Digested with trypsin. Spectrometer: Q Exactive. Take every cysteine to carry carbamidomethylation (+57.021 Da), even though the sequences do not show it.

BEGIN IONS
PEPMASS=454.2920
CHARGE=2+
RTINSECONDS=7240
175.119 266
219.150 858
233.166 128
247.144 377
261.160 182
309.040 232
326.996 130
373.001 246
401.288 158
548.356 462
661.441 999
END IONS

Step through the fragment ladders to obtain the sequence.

The 2+ precursor at m/z 454.2920 corresponds to a neutral mass of 906.569 Da.

From a start of water plus a proton (19.018), the y ions read from the C-terminal end:
y1 175.119: +156.101 = R
y3 401.288: +226.169 = tentatively L/I + L/I
y4 548.356: +147.068 = F
y5 661.441: +113.085 = L/I
The gap from the last y ion to the whole peptide (MH+) is 246.14, which corresponds to a gap that may be F + V (this step gives no order)

Result: {246.14}LF{226.169}R, incomplete where a mass is shown. Mass does not tell L from I, so L stands for either.

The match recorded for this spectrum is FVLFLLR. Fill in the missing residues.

- FV: calculated 246.137, observed 246.14
- LL: calculated 226.168, observed 226.169
Calculated mass 906.569 Da; observed 906.569 Da.

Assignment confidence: 99%
Assignments: y(1) = 175.119; a(2) = 219.150; int. LF-CO = 233.166; b(2) = 247.144; int. LF = 261.160; y(3) = 401.288; y(4) = 548.356; y(5) = 661.441